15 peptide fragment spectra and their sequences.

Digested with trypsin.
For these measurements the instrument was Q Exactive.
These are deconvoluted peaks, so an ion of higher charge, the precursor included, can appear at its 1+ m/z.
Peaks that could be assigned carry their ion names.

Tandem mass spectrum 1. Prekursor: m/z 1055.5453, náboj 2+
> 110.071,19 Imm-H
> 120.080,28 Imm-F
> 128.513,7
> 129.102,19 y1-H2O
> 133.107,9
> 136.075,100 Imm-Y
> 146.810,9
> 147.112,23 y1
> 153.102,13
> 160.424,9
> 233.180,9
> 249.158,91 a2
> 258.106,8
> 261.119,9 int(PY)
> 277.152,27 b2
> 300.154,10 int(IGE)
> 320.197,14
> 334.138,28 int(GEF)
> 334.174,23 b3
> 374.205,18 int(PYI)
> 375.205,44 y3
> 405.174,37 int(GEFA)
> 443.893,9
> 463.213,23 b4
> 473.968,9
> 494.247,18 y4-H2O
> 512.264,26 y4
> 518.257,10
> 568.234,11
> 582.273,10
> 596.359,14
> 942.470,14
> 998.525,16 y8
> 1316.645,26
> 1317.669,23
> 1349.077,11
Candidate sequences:
1) YIGEFAIGFNPYILHPMK (confidence 0.90)
Modified residues: none
Theoretical neutral mass: 2109.0758 Da
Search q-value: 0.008
Observed mass: 2109.076 Da

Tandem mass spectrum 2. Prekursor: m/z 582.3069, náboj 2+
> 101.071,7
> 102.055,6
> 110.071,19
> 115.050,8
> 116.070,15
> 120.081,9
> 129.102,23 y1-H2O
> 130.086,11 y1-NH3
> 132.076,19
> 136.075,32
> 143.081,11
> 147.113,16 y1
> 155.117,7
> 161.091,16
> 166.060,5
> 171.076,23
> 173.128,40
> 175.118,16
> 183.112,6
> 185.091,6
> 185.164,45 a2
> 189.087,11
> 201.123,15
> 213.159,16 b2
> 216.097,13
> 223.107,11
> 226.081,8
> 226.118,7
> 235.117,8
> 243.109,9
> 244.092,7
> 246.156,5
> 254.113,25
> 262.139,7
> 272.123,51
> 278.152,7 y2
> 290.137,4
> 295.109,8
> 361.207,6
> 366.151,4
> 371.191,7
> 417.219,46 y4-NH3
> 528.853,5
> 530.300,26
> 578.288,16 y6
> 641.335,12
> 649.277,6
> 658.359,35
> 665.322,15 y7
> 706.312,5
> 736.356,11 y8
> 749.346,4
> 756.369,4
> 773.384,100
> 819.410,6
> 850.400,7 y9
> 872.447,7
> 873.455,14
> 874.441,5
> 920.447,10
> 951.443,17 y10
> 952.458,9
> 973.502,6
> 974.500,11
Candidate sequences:
1) LVTNASSGGVMK (confidence 0.99)
Modified residues: none
Theoretical neutral mass: 1162.6016 Da
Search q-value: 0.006
Observed mass: 1162.599 Da

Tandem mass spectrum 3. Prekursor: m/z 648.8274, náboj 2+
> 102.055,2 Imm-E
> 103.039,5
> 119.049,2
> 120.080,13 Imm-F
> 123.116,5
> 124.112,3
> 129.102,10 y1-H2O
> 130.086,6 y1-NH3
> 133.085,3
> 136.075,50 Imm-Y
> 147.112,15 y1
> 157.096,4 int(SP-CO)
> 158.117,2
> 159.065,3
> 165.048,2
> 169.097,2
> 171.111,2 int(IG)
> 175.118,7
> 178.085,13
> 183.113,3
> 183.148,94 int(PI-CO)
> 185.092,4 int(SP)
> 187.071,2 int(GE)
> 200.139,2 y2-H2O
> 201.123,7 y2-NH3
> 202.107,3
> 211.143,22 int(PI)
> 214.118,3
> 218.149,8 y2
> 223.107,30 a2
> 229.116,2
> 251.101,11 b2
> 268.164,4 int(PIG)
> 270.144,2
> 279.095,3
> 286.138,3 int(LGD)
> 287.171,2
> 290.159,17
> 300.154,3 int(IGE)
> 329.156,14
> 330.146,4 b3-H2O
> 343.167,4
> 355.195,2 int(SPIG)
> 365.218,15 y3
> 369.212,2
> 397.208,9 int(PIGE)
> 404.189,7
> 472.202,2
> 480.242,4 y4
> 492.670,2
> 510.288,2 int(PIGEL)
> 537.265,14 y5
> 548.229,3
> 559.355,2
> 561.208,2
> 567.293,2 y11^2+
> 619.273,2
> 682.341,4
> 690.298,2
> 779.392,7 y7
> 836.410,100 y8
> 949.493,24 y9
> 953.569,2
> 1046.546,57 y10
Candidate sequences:
1) YSPIGELGDFAK (confidence 0.99)
Modified residues: none
Theoretical neutral mass: 1295.6398 Da
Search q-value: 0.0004
Observed mass: 1295.640 Da

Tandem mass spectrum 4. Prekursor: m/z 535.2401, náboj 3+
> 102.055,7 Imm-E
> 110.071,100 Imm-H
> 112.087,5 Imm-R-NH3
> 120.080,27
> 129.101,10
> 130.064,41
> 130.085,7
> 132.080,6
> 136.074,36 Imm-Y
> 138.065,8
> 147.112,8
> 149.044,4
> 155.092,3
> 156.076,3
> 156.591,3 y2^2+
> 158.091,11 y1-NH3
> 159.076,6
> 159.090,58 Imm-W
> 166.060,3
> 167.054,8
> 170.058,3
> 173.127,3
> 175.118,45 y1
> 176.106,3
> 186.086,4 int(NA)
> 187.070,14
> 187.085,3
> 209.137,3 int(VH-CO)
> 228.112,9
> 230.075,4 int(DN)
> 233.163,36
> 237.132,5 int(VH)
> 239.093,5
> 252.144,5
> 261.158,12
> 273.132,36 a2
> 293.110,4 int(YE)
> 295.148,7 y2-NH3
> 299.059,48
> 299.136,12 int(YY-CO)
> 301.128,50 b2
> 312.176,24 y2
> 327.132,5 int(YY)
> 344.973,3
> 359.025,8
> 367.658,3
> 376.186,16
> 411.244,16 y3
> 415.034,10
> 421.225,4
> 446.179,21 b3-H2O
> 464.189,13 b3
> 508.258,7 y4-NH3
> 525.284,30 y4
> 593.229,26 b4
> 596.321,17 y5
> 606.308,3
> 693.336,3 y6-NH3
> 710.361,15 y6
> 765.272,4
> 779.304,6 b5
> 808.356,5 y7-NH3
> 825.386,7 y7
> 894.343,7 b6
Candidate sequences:
1) HYYEWDNANVHR (confidence 0.99)
Modified residues: none
Theoretical neutral mass: 1602.6964 Da
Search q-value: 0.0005
Observed mass: 1602.698 Da

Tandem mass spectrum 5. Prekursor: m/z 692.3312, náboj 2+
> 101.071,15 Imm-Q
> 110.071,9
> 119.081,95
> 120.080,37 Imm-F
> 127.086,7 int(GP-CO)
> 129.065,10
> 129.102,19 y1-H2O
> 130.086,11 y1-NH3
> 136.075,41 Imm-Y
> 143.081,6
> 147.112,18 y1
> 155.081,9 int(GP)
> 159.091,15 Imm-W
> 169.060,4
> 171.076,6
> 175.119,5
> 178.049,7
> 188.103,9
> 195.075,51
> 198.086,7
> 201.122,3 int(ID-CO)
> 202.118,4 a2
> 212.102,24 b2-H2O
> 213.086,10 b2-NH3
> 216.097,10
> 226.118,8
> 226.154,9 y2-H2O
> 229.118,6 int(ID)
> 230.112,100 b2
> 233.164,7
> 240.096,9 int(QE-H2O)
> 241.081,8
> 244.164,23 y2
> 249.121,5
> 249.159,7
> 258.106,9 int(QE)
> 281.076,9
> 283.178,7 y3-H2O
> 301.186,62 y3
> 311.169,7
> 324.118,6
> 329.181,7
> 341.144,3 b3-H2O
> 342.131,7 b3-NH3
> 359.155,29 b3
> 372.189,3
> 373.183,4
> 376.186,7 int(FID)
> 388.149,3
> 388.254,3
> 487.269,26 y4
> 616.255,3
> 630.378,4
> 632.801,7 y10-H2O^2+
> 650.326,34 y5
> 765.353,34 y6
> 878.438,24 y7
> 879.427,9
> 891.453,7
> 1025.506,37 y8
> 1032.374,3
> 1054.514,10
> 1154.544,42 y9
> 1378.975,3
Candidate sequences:
1) TQEFIDYWGPK (confidence 0.99)
Modified residues: none
Theoretical neutral mass: 1382.6507 Da
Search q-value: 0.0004
Observed mass: 1382.648 Da

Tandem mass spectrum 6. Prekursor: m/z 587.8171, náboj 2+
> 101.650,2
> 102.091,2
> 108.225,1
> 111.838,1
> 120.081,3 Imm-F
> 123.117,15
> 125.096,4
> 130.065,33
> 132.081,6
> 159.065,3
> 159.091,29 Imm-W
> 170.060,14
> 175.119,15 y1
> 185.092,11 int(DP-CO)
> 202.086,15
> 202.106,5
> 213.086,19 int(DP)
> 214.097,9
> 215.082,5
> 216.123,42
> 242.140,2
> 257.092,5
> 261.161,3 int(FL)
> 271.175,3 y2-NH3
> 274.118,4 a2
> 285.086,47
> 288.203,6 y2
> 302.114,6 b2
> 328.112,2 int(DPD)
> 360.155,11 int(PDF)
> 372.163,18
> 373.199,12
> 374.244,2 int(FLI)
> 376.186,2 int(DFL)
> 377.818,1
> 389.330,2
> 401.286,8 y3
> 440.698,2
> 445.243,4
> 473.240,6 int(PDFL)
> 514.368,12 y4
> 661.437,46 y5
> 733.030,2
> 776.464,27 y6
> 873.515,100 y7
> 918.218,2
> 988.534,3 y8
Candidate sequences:
1) WDPDFLIIR (confidence 0.99)
Modified residues: none
Theoretical neutral mass: 1173.6182 Da
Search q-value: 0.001
Observed mass: 1173.620 Da

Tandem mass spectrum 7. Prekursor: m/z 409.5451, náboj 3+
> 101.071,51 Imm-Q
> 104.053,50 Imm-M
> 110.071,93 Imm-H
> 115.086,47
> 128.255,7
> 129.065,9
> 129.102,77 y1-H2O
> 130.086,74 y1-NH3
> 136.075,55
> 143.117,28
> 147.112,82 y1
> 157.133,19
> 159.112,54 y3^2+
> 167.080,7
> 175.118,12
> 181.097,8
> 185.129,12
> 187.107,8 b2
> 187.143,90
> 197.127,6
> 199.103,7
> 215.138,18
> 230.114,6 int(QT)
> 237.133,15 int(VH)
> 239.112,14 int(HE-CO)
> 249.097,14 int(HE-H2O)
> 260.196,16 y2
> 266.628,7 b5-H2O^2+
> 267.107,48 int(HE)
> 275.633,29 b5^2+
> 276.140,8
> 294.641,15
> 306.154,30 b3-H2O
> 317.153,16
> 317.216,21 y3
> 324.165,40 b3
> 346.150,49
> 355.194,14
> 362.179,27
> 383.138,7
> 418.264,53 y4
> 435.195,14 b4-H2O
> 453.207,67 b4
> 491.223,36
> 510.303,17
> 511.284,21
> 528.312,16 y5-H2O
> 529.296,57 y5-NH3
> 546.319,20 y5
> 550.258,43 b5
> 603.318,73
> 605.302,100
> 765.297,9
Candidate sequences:
1) SVHEPMQTGIK (confidence 0.99)
Modified residues: none
Theoretical neutral mass: 1225.6125 Da
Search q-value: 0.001
Observed mass: 1225.613 Da

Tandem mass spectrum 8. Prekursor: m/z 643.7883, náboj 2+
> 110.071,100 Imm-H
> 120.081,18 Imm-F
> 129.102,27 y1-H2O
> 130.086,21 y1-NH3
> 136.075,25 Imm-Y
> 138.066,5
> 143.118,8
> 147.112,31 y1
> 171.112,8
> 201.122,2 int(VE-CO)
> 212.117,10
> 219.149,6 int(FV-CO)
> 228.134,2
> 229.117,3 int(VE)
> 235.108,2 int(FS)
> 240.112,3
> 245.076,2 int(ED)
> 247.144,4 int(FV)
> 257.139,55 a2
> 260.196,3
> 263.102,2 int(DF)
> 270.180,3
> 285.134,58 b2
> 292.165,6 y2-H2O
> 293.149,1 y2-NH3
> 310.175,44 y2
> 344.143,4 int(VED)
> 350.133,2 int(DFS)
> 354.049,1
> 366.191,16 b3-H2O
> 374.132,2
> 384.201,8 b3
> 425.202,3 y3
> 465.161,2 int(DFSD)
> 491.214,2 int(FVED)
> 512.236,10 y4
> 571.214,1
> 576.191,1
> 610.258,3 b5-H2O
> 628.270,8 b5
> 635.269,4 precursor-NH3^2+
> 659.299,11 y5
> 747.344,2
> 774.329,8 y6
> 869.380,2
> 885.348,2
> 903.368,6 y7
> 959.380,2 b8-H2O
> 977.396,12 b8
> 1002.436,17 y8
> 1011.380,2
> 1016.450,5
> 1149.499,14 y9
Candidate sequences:
1) HFVEDFSDYK (confidence 0.99)
Modified residues: none
Theoretical neutral mass: 1285.5615 Da
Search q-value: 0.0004
Observed mass: 1285.562 Da

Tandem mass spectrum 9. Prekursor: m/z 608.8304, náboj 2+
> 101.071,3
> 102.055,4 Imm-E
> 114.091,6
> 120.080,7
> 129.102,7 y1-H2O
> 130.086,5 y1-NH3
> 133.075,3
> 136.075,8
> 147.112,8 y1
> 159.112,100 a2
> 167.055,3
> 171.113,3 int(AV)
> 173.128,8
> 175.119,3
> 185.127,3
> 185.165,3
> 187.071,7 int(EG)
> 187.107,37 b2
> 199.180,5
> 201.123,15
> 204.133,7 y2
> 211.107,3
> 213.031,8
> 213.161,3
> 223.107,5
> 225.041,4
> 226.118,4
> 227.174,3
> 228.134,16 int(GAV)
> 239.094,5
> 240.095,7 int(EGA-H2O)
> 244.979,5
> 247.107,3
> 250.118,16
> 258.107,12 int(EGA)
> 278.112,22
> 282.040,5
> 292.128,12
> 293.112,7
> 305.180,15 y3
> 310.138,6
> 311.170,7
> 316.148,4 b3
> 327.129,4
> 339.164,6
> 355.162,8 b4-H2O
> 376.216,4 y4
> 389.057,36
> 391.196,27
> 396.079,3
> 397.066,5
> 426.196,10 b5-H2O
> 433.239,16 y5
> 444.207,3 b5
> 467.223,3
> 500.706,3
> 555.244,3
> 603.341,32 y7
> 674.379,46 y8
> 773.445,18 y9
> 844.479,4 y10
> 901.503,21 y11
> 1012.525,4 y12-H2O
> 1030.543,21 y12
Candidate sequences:
1) SVEGAVAGLGATGK (confidence 0.99)
Modified residues: none
Theoretical neutral mass: 1215.6459 Da
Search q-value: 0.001
Observed mass: 1215.646 Da

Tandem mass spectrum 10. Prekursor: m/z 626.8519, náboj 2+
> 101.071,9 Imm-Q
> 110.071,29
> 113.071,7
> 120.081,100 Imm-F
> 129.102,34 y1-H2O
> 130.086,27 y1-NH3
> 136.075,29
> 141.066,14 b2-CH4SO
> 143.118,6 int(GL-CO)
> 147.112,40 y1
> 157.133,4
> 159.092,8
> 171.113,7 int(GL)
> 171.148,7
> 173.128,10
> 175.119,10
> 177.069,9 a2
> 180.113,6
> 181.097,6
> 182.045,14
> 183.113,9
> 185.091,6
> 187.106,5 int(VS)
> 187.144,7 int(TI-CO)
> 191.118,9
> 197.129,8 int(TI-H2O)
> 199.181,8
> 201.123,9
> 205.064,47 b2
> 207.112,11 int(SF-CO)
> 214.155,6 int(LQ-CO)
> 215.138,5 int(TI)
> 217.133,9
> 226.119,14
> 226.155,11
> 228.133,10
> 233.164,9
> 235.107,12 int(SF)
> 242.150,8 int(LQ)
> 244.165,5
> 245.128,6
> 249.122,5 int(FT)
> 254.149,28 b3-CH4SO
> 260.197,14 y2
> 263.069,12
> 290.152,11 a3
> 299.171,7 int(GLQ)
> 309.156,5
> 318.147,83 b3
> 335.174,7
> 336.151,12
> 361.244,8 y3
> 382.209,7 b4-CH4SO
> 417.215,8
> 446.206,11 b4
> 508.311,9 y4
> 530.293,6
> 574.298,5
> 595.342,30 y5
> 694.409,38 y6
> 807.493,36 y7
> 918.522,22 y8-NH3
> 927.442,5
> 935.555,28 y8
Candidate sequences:
1) M(+15.99)GLQIVSFTIK (confidence 0.99)
Modified residues: oxidation on M1
Theoretical neutral mass: 1251.6897 Da
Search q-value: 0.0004
Observed mass: 1251.689 Da

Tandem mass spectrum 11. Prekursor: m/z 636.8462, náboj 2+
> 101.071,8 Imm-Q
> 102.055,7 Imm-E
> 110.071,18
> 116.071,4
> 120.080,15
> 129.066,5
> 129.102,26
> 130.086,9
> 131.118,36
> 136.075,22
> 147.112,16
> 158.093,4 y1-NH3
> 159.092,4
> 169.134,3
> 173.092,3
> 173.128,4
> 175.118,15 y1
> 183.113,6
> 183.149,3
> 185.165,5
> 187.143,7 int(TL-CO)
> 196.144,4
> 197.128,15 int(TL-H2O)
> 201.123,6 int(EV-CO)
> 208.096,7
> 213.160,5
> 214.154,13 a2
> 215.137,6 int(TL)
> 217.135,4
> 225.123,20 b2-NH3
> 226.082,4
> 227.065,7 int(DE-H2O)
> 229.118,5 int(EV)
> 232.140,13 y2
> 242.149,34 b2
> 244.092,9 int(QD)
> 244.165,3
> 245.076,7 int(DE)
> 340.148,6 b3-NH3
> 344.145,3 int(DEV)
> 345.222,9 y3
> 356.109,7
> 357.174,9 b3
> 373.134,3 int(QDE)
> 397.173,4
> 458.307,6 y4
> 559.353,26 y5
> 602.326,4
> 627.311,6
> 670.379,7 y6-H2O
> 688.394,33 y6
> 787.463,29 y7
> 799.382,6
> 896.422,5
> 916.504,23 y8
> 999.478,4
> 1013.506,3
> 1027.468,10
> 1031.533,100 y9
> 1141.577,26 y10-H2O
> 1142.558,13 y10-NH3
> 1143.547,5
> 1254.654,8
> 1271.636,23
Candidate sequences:
1) IQDEVETLIGR (confidence 0.99)
Modified residues: none
Theoretical neutral mass: 1271.6721 Da
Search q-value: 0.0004
Observed mass: 1271.678 Da

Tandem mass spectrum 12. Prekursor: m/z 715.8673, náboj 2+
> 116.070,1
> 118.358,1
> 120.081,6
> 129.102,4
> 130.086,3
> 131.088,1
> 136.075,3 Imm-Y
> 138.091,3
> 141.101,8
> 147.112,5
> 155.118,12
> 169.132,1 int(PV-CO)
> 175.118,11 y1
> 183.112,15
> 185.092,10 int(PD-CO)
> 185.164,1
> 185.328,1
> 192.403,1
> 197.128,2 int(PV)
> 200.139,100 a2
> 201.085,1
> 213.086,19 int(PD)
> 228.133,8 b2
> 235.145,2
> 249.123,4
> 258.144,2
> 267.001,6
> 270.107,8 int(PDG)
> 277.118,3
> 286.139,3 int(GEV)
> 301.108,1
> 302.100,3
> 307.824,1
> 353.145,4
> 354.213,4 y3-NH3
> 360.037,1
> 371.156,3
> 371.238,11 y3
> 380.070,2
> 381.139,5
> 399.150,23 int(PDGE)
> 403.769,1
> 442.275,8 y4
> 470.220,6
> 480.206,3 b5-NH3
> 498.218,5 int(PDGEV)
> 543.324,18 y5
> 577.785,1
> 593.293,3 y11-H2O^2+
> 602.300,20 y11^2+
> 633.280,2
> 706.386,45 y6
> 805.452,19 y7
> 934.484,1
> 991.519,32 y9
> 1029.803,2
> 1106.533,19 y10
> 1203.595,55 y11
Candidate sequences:
1) NIPDGEVYTAPVR (confidence 0.99)
Modified residues: none
Theoretical neutral mass: 1429.7201 Da
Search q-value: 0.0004
Observed mass: 1429.720 Da

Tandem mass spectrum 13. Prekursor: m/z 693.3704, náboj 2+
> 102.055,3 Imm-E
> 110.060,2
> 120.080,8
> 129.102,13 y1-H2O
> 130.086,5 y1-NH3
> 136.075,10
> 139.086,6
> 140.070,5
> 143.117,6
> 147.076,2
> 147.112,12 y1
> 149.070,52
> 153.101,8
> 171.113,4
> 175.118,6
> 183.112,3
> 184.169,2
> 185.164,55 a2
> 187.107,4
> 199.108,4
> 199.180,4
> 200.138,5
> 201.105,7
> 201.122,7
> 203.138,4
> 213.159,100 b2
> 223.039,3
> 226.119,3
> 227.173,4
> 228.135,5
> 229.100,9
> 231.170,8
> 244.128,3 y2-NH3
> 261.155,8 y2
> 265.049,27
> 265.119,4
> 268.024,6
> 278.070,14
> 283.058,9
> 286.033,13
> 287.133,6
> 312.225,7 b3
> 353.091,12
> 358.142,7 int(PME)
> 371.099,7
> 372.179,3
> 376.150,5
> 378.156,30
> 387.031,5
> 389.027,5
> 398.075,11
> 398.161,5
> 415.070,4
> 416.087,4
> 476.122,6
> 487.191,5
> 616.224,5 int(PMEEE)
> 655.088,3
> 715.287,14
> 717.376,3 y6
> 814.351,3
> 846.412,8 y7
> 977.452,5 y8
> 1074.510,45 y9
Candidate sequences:
1) VLVPMEEEVVNK (confidence 0.99)
Modified residues: none
Theoretical neutral mass: 1384.7272 Da
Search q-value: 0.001
Observed mass: 1384.726 Da

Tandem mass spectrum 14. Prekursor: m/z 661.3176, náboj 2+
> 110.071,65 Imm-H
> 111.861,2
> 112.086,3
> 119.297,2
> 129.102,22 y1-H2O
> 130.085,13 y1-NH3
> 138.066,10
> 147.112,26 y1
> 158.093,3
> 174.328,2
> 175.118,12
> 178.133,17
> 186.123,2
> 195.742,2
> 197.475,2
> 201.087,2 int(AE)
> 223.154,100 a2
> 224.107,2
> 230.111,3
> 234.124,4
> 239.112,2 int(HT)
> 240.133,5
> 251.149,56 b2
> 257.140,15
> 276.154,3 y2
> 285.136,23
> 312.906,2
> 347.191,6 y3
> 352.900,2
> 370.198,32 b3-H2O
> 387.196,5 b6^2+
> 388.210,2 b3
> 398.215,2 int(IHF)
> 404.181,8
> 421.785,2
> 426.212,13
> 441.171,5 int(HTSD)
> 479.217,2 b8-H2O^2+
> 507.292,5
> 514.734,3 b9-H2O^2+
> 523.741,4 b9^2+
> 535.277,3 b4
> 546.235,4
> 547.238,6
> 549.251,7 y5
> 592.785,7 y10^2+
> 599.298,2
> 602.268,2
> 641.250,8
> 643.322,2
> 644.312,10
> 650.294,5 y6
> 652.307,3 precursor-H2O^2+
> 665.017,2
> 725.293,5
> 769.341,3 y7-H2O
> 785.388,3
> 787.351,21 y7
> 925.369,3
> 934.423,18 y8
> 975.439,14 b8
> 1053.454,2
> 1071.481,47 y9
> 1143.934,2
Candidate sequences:
1) HIHFHTSDAEK (confidence 0.99)
Modified residues: none
Theoretical neutral mass: 1320.6211 Da
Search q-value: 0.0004
Observed mass: 1320.621 Da

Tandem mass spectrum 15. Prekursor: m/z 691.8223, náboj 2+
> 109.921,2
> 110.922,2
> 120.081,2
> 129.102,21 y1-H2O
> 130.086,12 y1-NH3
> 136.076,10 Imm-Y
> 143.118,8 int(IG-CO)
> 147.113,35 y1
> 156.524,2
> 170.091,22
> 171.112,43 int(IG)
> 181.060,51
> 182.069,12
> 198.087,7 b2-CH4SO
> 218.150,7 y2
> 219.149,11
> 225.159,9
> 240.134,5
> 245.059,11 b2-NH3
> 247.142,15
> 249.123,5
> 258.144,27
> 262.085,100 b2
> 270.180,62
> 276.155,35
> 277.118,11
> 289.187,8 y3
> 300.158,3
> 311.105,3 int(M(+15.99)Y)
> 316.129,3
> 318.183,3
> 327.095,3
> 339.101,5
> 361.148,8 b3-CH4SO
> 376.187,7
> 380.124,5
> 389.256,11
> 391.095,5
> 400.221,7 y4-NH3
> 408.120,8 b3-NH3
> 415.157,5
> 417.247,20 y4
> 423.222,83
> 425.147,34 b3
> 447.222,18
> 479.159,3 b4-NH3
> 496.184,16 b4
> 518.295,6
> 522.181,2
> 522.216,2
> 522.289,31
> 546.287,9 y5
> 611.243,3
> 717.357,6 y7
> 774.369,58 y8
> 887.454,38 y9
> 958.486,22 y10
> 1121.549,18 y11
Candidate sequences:
1) NM(+15.99)YAIGGNEQAAK (confidence 0.99)
Modified residues: oxidation on M2
Theoretical neutral mass: 1381.6296 Da
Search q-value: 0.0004
Observed mass: 1381.630 Da